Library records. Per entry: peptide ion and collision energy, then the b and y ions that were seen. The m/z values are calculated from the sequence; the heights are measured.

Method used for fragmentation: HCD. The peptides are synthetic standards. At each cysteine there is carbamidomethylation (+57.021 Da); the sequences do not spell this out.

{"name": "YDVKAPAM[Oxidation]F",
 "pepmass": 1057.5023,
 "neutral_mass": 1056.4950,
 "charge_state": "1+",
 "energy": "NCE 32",
 "masses": [279.098, 313.122, 378.166, 384.159, 481.212, 506.261, 552.249, 577.298, 674.351, 680.344, 745.388, 779.412],
 "heights": [33, 37, 18, 12, 92, 19, 44, 100, 6, 13, 7, 11],
 "assignment": ["b2", "y2", "b3", "y3", "y4", "b4", "y5", "b5", "b6", "y6", "b7", "y7"]}

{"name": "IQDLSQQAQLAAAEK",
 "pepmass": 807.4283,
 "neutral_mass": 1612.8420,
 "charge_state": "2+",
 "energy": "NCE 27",
 "masses": [147.113, 242.150, 276.155, 347.193, 357.177, 418.230, 470.261, 489.267, 529.285, 557.293, 572.801, 602.351, 629.344, 685.352, 686.857, 730.409, 750.886, 801.446, 813.410, 884.447, 929.505, 1012.506, 1057.564, 1125.590, 1144.596, 1196.627, 1257.680, 1267.664, 1338.701, 1372.707, 1467.744],
 "heights": [10, 62, 14, 30, 100, 37, 22, 31, 3, 8, 4, 23, 2, 8, 3, 24, 14, 54, 10, 9, 43, 6, 37, 6, 96, 4, 25, 4, 2, 88, 1],
 "assignment": ["y1", "b2", "y2", "y3", "b3", "y4", "b4", "y5", "y10 2+", "b5", "y11 2+", "y6", "y12 2+", "b6", "y13 2+", "y7", "y14 2+", "y8", "b7", "b8", "y9", "b9", "y10", "b10", "y11", "b11", "y12", "b12", "b13", "y13", "b14"]}

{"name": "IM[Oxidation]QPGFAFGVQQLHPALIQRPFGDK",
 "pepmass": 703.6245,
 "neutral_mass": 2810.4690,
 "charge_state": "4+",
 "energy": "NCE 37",
 "masses": [147.113, 261.127, 319.161, 389.185, 460.258, 466.230, 537.309, 543.260, 563.282, 572.827, 621.354, 635.355, 684.378, 689.883, 719.383, 746.425, 761.365, 808.438, 847.442, 874.484, 924.018, 952.529, 960.526, 1026.063, 1061.581, 1073.610, 1144.647, 1163.626, 1241.700, 1378.759, 1491.843],
 "heights": [14, 80, 3, 26, 2, 2, 3, 8, 17, 4, 34, 12, 5, 17, 8, 4, 7, 3, 13, 10, 5, 22, 17, 17, 10, 11, 14, 6, 100, 26, 7],
 "assignment": ["y1", "b2", "y3", "b3", "y12 3+", "y4", "y9 2+", "b5", "y5", "y10 2+", "y11 2+", "y17 3+", "y18 3+", "y12 2+", "y6", "y13 2+", "b7", "y22 3+", "y7", "y15 2+", "y16 2+", "y17 2+", "y8", "y18 2+", "y19 2+", "y9", "y10", "y21 2+", "y11", "y12", "y13"]}

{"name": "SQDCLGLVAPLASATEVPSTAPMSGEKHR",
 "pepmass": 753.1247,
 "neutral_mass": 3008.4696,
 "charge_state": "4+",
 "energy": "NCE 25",
 "masses": [147.429, 175.119, 216.098, 312.178, 331.125, 433.215, 466.238, 471.235, 491.155, 506.753, 557.277, 600.793, 604.240, 626.337, 649.320, 661.261, 689.349, 698.854, 713.028, 713.369, 763.375, 774.345, 813.899, 844.409, 849.417, 873.413, 892.933, 928.452, 941.462, 944.451, 984.994, 1012.499, 1033.520, 1041.503, 1069.039, 1118.573, 1154.587, 1200.579, 1225.625, 1297.632, 1312.657, 1383.694],
 "heights": [1, 3, 8, 3, 3, 8, 2, 8, 4, 1, 2, 2, 9, 2, 100, 5, 48, 32, 17, 18, 26, 23, 61, 1, 21, 30, 44, 32, 19, 38, 6, 4, 46, 2, 8, 2, 5, 2, 2, 14, 1, 1],
 "assignment": ["y3 3+", "y1", "b2", "y2", "b3", "y12 3+", "y13 3+", "y8 2+", "b4", "y9 2+", "y10 2+", "y11 2+", "b5", "y5", "y12 2+", "b6", "y20 3+", "y13 2+", "y21 3+", "y6", "y14 2+", "b7", "y15 2+", "y7", "y16 2+", "b8", "y17 2+", "y18 2+", "y8", "b9", "y19 2+", "y9", "y20 2+", "b10", "y21 2+", "y22 2+", "b11", "y11", "b12", "y12", "b13", "b14"]}

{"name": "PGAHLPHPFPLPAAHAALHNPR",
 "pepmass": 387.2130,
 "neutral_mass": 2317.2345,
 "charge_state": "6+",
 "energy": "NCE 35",
 "masses": [136.589, 155.081, 175.119, 182.092, 226.119, 237.463, 238.634, 262.140, 272.172, 305.835, 318.682, 318.836, 354.201, 355.690, 363.178, 385.544, 386.215, 389.720, 404.217, 458.249, 476.262, 477.751, 493.768, 523.274, 526.277, 529.286, 573.314, 577.812, 582.819, 634.355, 636.358, 702.383, 707.395, 710.373, 778.432, 915.491, 986.528, 1057.565],
 "heights": [2, 18, 45, 13, 8, 4, 7, 32, 65, 8, 7, 5, 6, 100, 65, 37, 57, 13, 29, 56, 62, 51, 33, 65, 3, 31, 14, 55, 6, 4, 32, 3, 69, 53, 82, 12, 5, 4],
 "assignment": ["y2 2+", "b2", "y1", "b4 2+", "b3", "b7 3+", "b5 2+", "y4 2+", "y2", "y8 3+", "y5 2+", "b9 3+", "y6 2+", "b7 2+", "b4", "y11 3+", "y3", "y7 2+", "b8 2+", "y8 2+", "b5", "b9 2+", "y9 2+", "y4", "b10 2+", "y10 2+", "b6", "y11 2+", "b11 2+", "y12 2+", "y5", "b14 2+", "y6", "b7", "y7", "y8", "y9", "y10"]}

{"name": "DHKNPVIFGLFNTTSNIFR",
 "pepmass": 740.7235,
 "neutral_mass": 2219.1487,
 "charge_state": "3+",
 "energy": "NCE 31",
 "masses": [175.119, 253.093, 322.187, 346.180, 381.188, 402.722, 476.256, 495.231, 504.767, 549.314, 561.309, 592.284, 634.843, 635.333, 636.346, 691.352, 691.864, 708.867, 737.394, 804.436, 814.943, 838.442, 951.505, 952.485, 1008.526, 1099.553, 1121.610, 1212.637, 1268.679, 1269.659, 1416.727],
 "heights": [27, 34, 18, 17, 7, 9, 7, 25, 47, 13, 23, 6, 9, 12, 40, 20, 8, 7, 71, 29, 13, 64, 11, 100, 24, 62, 24, 10, 6, 22, 16],
 "assignment": ["y1", "b2", "y2", "b6 2+", "b3", "b7 2+", "b8 2+", "b4", "b9 2+", "y4", "b10 2+", "b5", "b11 2+", "y11 2+", "y5", "b6", "b12 2+", "y12 2+", "y6", "b7", "y14 2+", "y7", "b8", "y8", "b9", "y9", "b10", "y10", "b11", "y11", "y12"]}

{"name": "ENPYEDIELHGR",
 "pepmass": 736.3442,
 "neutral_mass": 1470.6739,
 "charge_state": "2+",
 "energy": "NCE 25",
 "masses": [175.119, 232.140, 244.093, 369.199, 482.283, 504.209, 611.326, 614.801, 671.823, 724.410, 839.437, 968.480, 1131.543, 1228.596, 1240.548],
 "heights": [6, 9, 10, 10, 6, 2, 7, 100, 8, 8, 15, 15, 5, 17, 2],
 "assignment": ["y1", "y2", "b2", "y3", "y4", "b4", "y5", "y10 2+", "y11 2+", "y6", "y7", "y8", "y9", "y10", "b10"]}

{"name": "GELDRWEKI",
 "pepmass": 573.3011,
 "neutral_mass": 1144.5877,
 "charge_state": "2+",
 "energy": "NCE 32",
 "masses": [132.102, 187.071, 260.197, 300.155, 366.214, 423.727, 480.269, 571.283, 731.420, 757.363, 846.447, 886.405, 959.531, 1014.500],
 "heights": [33, 40, 36, 84, 5, 5, 12, 25, 10, 17, 28, 100, 32, 26],
 "assignment": ["y1", "b2", "y2", "b3", "y5 2+", "y6 2+", "y7 2+", "b5", "y5", "b6", "y6", "b7", "y7", "b8"]}

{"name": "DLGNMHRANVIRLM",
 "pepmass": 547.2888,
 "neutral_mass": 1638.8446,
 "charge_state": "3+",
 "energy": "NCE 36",
 "masses": [150.058, 229.118, 263.142, 286.140, 400.183, 412.695, 419.243, 448.214, 486.792, 505.235, 531.223, 532.328, 554.769, 555.322, 620.842, 631.396, 677.863, 689.362, 706.374, 745.439, 762.916, 816.476],
 "heights": [2, 11, 1, 3, 2, 1, 1, 1, 9, 1, 1, 3, 1, 22, 16, 1, 13, 2, 100, 2, 1, 2],
 "assignment": ["y1", "b2", "y2", "b3", "b4", "b7 2+", "y3", "b8 2+", "y8 2+", "b9 2+", "b5", "y4", "b10 2+", "y9 2+", "y10 2+", "y5", "y11 2+", "b12 2+", "y12 2+", "y6", "y13 2+", "y7"]}

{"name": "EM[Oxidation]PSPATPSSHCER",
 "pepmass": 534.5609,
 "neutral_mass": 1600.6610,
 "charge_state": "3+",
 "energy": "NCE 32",
 "masses": [175.119, 277.085, 301.129, 304.162, 344.645, 388.161, 436.688, 461.170, 464.192, 487.211, 522.730, 571.256, 601.251, 614.772, 629.260, 663.299, 688.283, 775.315, 872.368, 973.416, 1044.453, 1141.505, 1228.537],
 "heights": [4, 23, 3, 1, 2, 2, 39, 2, 7, 28, 4, 100, 8, 19, 2, 27, 8, 12, 97, 18, 10, 14, 3],
 "assignment": ["y1", "b2", "y4 2+", "y2", "y5 2+", "y6 2+", "y7 2+", "b4", "y3", "y8 2+", "y9 2+", "y10 2+", "y4", "y11 2+", "b6", "y12 2+", "y5", "y6", "y7", "y8", "y9", "y10", "y11"]}

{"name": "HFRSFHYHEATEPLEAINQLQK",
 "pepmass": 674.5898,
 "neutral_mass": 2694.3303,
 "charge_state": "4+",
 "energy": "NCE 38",
 "masses": [147.113, 221.121, 275.171, 285.135, 388.255, 406.701, 414.525, 438.204, 471.886, 488.233, 514.901, 547.252, 556.762, 621.284, 630.357, 656.802, 689.334, 707.326, 743.441, 771.847, 812.395, 814.478, 820.374, 876.916, 941.437, 943.521, 975.458, 1241.560],
 "heights": [95, 6, 26, 12, 26, 15, 31, 32, 11, 9, 8, 28, 49, 100, 67, 86, 9, 24, 25, 73, 38, 42, 19, 16, 20, 35, 38, 8],
 "assignment": ["y1", "b3 2+", "y2", "b2", "y3", "b6 2+", "b9 3+", "b10 3+", "b11 3+", "b7 2+", "b12 3+", "b13 3+", "b8 2+", "b9 2+", "y5", "b10 2+", "b17 3+", "b11 2+", "y6", "b12 2+", "b6", "y7", "b13 2+", "b14 2+", "b15 2+", "y8", "b7", "b9"]}